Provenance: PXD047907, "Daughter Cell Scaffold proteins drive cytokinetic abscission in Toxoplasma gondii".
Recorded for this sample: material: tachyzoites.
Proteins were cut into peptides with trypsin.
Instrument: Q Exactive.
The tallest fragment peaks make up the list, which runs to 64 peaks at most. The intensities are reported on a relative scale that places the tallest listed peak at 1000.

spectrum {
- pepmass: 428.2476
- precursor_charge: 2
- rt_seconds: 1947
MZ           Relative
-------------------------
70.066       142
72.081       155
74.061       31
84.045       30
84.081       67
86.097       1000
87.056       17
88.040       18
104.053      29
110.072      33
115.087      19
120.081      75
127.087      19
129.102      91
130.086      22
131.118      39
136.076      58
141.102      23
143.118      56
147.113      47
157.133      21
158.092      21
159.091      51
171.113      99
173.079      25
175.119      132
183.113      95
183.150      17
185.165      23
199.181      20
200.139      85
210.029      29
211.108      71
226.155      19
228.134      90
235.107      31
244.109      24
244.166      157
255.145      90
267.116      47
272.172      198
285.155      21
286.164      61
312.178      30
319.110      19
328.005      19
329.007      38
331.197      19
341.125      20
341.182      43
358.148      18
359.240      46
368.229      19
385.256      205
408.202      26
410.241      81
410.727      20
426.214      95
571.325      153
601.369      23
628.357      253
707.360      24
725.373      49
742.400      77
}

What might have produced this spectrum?
LNGWLPR (confidence 99%)

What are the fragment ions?
86.097 → L/I immonium
628.357 → y5
385.256 → y3
272.172 → y2
70.066 → P immonium
175.119 → y1
255.145 → y2-NH3
228.134 → b2
200.139 → a2
742.400 → y6
211.108 → b2-NH3
159.091 → W immonium
725.373 → y6-NH3
244.109 → internal GW
285.155 → b3
158.092 → y1-NH3
368.229 → y3-NH3
87.056 → N immonium

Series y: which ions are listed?
y1, y2, y3, y5 and y6.

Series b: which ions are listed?
b2 and b3.

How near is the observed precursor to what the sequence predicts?
The calculated m/z is 428.2454, so the error is +5.1 ppm.

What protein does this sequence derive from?
Bifunctional dihydrofolate reductase-thymidylate synthase (Q07422), residues 49 to 55; the same sequence is also encoded elsewhere (other genes: 1).